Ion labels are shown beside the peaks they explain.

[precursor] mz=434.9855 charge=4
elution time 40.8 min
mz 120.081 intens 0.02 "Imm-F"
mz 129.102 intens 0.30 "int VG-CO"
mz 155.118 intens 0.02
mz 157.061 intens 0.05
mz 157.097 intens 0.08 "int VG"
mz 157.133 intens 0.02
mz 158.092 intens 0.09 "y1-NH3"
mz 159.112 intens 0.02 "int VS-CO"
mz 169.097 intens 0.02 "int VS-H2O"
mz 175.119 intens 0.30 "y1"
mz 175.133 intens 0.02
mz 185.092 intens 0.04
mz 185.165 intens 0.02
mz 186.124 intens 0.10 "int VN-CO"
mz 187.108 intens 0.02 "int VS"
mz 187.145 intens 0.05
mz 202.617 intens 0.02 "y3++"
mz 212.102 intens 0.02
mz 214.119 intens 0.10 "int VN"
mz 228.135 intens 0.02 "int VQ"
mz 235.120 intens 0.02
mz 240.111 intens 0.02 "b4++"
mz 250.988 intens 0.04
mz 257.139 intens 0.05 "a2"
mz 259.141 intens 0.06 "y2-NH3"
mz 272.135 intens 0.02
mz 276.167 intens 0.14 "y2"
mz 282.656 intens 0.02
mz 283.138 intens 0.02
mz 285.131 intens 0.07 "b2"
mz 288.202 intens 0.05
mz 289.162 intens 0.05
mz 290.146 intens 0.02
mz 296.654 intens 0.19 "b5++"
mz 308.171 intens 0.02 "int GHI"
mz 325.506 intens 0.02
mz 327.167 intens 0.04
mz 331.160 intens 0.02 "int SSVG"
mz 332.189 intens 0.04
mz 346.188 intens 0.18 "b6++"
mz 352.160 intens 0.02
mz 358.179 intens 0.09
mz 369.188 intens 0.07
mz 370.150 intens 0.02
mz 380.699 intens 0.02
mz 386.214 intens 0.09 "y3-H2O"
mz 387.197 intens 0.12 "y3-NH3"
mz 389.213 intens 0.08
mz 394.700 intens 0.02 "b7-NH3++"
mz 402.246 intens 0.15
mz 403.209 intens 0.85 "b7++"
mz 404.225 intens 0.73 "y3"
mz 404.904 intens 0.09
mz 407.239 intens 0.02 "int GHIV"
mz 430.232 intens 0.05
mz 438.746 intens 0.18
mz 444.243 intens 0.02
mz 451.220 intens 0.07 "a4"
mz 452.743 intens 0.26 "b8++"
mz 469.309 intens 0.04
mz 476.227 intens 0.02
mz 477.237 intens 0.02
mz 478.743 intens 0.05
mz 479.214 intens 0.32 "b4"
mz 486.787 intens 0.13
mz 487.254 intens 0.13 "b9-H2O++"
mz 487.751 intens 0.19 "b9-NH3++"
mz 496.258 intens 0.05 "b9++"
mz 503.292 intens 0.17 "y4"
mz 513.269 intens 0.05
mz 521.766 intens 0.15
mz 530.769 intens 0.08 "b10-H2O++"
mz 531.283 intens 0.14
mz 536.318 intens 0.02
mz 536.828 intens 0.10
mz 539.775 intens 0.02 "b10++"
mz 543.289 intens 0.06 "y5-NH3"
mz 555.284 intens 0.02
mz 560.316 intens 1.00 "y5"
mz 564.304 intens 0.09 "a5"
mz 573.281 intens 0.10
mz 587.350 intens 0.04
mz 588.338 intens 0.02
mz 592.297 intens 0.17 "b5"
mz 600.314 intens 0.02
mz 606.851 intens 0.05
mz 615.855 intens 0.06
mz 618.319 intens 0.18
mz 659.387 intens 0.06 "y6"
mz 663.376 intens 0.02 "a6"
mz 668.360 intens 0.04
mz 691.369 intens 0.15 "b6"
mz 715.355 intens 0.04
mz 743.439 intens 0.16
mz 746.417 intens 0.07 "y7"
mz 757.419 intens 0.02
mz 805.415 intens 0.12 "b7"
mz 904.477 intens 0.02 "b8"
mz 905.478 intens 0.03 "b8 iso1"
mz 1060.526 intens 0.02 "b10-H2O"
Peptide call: HFGHIVNVSSVGVQTR
Conf.: 0.99
Other candidates: none
PTMs: none
Elemental formula: C76H121N25O22
Calculated monoisotopic mass: 1735.9118 Da
Bonds covered: 13 of 15
From protein: Uncharacterized oxidoreductase Rv1543 (Rv1543, P9WGS1)
Protein's organism: Mycobacterium tuberculosis
Measured neutral mass: 1735.913 Da
Order taken from the database: H1-F2, G3-H4

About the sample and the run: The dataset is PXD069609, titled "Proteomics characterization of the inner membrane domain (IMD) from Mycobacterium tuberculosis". The sample analysed here came from Mycobacterium tuberculosis TBR27. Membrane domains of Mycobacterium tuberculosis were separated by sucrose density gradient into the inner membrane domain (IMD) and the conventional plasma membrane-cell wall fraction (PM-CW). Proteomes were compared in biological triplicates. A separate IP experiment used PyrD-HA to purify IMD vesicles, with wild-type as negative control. Recorded for this sample: material: inner membrane domain fraction; medium: Middlebrook 7H9 with OADC. Proteolytic enzyme: trypsin. Acquired on Q Exactive.